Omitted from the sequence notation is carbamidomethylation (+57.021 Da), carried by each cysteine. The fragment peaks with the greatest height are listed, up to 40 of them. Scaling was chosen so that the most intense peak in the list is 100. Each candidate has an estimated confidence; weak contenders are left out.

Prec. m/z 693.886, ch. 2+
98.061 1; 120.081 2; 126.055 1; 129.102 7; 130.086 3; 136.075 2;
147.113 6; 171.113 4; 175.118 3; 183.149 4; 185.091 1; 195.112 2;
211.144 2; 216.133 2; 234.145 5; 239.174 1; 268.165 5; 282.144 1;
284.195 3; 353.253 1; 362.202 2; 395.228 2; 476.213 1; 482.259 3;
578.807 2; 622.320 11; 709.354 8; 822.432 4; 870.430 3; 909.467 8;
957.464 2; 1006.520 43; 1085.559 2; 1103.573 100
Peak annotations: 147.11 = y1 +K, 234.15 = y2 +S, 362.20 = y4 +GA, 622.32 = y6 +PY, 709.35 = y7 +S, 822.43 = y8 +L, 909.47 = y9 +S, 1006.52 = y10 +P, 1103.57 = y11 +P, 171.11 = b2 +LG, 284.20 = b3 +L, 129.10 = y1-H2O, 130.09 = y1-NH3, 216.13 = y2-H2O, 1085.56 = y11-H2O, 183.15 = internal LP-CO, 185.09 = internal PS, 195.11 = internal PP, 211.14 = internal LP, 268.17 = internal GLP, 282.14 = internal PPS, 395.23 = internal LPPS, 476.21 = internal PYGAS, 482.26 = internal PPSLS, 136.08 = imm. Y
ID: LGLPPSLSPYGASK
Estimated confidence: very high
Modified residues: none
Chemical formula: C64H103N15O19
Matched intensity: 94%
Neutral mass: 1385.757 Da

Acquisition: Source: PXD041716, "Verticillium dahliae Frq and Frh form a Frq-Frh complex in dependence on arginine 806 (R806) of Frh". Sample origin: Verticillium dahliae JR2. Experimental condition: strain: JR2; material: mycelium; medium: simulated xylem medium; time: 2 days; extract: GFP pull-down eluate. Peptides were produced with trypsin as the protease. The mass spectrometer was Q Exactive HF. Peaks come from MaxQuant's processed lists, in which most multiply charged fragments are given as 1+.